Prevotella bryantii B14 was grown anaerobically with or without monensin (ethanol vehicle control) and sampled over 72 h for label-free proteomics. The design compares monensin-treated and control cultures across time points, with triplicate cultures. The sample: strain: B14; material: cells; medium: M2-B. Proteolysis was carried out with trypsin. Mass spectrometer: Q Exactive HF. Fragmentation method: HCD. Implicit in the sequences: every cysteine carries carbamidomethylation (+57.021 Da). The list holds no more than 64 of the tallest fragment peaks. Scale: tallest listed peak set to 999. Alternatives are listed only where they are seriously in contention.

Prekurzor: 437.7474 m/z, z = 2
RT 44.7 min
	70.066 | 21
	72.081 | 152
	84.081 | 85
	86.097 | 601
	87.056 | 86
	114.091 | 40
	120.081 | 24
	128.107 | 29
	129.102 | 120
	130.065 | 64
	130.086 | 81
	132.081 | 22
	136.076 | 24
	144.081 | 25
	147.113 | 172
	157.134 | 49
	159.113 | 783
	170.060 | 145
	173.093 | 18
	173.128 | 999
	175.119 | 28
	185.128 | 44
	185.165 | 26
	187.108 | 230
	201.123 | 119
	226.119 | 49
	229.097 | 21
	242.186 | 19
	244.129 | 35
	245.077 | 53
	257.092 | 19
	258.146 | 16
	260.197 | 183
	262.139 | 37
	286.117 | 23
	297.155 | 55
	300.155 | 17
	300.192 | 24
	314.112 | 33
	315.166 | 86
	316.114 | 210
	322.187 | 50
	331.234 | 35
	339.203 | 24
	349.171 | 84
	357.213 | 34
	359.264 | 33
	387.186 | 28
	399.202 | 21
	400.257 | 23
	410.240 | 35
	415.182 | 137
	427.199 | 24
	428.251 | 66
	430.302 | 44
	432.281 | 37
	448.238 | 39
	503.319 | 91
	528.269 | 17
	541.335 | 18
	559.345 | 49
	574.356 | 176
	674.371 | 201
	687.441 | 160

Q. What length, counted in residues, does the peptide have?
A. Number of residues: 8.

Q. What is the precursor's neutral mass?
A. (m/z − 1.00728) × 2 = 873.480 Da.

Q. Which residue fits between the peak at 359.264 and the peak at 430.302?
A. The separation is 71.038, consistent with alanine (A) at residue mass 71.037.

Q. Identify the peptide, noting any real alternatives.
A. SLDEAVIK [99%]

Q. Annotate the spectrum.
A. 173.13 (a2), 86.10 (immonium L/I), 316.11 (internal DEA), 674.37 (y6), 260.20 (y2), 147.11 (y1), 72.08 (immonium V), 415.18 (internal DEAV), 129.10 (y1-18), 201.12 (b2), 84.08 (immonium K-17), 130.09 (y1-17), 245.08 (internal DE), 559.35 (y5), 430.30 (y4), 359.26 (y3), 242.19 (y2-18), 541.34 (y5-18), 300.16 (internal EAV)

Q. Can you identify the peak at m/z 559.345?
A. At m/z 559.345: y5, corresponding to the last 5 residues (EAVIK), charge 1+.

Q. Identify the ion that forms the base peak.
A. At m/z 173.128 the ion is a2, which denotes the first 2 residues (SL), charge 1+, minus CO.

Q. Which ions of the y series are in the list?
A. y1, y2, y3, y4, y5 and y6.